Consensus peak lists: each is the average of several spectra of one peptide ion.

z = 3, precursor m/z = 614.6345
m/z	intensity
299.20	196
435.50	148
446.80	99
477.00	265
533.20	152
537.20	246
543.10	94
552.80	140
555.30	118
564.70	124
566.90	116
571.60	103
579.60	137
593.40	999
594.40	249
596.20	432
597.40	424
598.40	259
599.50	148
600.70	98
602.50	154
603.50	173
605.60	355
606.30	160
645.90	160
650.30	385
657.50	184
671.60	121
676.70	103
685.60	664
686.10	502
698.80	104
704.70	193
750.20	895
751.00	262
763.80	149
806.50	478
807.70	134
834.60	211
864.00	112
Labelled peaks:
* 446.80 = y6²⁺
* 564.70 = y8²⁺ +HV
* 593.40 = y9²⁺ +G
* 650.30 = y10²⁺ +L
* 685.60 = y11²⁺ +A
* 750.20 = y12²⁺ +E
* 806.50 = y13²⁺ +L
* 864.00 = y14²⁺ +D
* 657.50 = b6
* 704.70 = b12²⁺
* 834.60 = b14²⁺ +FL
Proposed sequence: DDLEALGHVFM[Oxidation]YFLR
Match confidence: near certain, 99%
Mods: oxidation on M11 | Calculated mass: 1840.8818 Da

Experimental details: The biological material was derived from Schizosaccharomyces pombe. Acquired with CID fragmentation. Fragment m/z values are accurate only to about 0.5.